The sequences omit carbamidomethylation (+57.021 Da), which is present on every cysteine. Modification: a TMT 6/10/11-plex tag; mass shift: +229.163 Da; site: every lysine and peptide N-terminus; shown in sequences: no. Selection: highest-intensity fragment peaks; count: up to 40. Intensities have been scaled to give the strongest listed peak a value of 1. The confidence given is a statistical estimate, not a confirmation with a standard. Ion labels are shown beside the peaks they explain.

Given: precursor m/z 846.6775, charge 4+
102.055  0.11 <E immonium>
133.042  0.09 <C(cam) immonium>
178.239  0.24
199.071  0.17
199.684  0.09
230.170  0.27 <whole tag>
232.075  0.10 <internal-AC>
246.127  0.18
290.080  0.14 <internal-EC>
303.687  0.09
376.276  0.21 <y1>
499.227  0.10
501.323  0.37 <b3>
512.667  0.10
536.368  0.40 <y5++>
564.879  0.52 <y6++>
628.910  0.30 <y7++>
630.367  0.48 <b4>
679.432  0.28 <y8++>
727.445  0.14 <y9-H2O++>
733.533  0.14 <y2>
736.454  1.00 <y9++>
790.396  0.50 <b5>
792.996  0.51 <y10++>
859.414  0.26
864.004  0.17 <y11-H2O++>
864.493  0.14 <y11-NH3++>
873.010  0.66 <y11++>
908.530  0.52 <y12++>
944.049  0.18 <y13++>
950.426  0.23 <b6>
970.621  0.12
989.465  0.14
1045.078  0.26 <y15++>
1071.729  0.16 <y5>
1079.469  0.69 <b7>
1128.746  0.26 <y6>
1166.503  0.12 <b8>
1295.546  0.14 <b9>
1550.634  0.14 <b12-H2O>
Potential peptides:
1. SLAECCESEDSAACINTQGPQLKK: 0.99
Molecular formula: C131[13C]12H238N35[15N]3O49S3; Matched intensity: 86%; Backbone bonds with an ion: 18 of 23; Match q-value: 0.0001; Source protein: Vitamin D-binding protein (GC, A0ABI7XRM3); Measured neutral mass: 3382.681 Da

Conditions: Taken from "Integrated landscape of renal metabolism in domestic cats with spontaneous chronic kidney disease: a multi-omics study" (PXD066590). Origin (species): Felis catus. Proteolysis: trypsin. Acquisition was done on Orbitrap Fusion Lumos.